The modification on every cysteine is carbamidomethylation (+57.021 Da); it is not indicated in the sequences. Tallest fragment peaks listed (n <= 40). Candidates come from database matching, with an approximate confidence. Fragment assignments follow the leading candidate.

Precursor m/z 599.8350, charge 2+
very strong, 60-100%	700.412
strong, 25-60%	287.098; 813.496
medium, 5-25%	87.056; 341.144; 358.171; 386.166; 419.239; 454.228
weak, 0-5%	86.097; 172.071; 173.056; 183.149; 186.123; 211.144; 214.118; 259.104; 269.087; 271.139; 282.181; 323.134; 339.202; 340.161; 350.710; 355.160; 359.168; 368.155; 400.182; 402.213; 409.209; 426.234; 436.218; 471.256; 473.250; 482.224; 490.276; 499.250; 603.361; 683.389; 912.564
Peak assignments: 700.412 [y6]; 287.098 [b3]; 813.496 [y7]; 386.166 [b4]; 358.171 [a4]; 87.056 [immonium N]; 419.239 [y3]; 173.056 [b2]; 350.710 [y6++]; 402.213 [y3-NH3]; 499.250 [b5]; 269.087 [b3-H2O]; 912.564 [y8]; 490.276 [y4]; 482.224 [b5-NH3]; 471.256 [a5]; 259.104 [a3]; 603.361 [y5]; 172.071 [int GN]; 683.389 [y6-NH3]; 186.123 [int NV-CO]; 271.139 [int GNV]; 86.097 [immonium L/I]; 214.118 [int NV]; 368.155 [b4-H2O]; 473.250 [y4-NH3]; 211.144 [int LP]; 282.181 [int PLA]; 183.149 [int LP-CO]
Ranking:
1) DGNVLPLAPFR: 0.99
Chemical formula: C55H87N15O15
Share of listed intensity explained: 88%
Backbone bonds with an ion: 7 of 10
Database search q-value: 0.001
Source protein: VWFD domain-containing protein (CAUS1442_LOCUS2812, A0A7R9WQ56)
Residues: 935-945
Order taken from the database: D1-G2, P9-R11

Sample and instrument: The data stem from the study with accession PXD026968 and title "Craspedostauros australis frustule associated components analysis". The biological source of the sample is Craspedostauros australis. The sample: material: frustule (cell wall) extract. Proteins were proteolysed with trypsin. Spectrometer: Q Exactive HF.